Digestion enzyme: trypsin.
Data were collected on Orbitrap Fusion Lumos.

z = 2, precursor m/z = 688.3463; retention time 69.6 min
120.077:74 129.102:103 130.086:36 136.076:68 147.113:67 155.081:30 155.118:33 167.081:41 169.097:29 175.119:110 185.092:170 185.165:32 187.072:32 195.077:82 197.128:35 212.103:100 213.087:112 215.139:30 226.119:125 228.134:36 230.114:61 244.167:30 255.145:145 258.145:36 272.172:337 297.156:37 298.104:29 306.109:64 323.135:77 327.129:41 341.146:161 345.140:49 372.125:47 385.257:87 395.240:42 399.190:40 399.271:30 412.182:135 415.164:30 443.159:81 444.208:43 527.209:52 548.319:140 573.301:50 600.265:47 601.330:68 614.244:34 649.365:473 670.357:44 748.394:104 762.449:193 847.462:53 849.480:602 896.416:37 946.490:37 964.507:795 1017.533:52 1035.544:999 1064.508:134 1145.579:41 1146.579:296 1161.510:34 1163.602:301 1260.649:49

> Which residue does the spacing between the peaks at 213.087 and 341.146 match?
Gap of 128.059 observed, consistent with residue mass 128.059 for glutamine (Q).

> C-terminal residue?
Arginine, R.

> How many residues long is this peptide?
12 residues in total.

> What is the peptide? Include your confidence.
DPQADSITYIPR
Certainty: 99%
Competing matches: none close

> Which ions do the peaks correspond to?
136.076 [immonium Y] | 175.119 [y1] | 185.092 [a2] | 187.072 [internal-AD] | 195.077 [b2-H2O] | 197.128 [internal-IT-H2O] | 213.087 [b2] | 215.139 [internal-IT] | 226.119 [internal-PQ] | 255.145 [y2-NH3] | 272.172 [y2] | 297.156 [internal-PQA] | 323.135 [b3-H2O] | 341.146 [b3] | 385.257 [y3] | 412.182 [b4] | 527.209 [b5] | 548.319 [y4] | 573.301 [y10-H2O++] | 614.244 [b6] | 649.365 [y5] | 762.449 [y6] | 849.480 [y7] | 946.490 [y8-H2O] | 964.507 [y8] | 1017.533 [y9-H2O] | 1035.544 [y9] | 1146.579 [y10-NH3] | 1163.602 [y10] | 1260.649 [y11]

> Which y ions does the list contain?
y1, y2, y3, y4, y5, y6, y7, y8, y9, y10 and y11.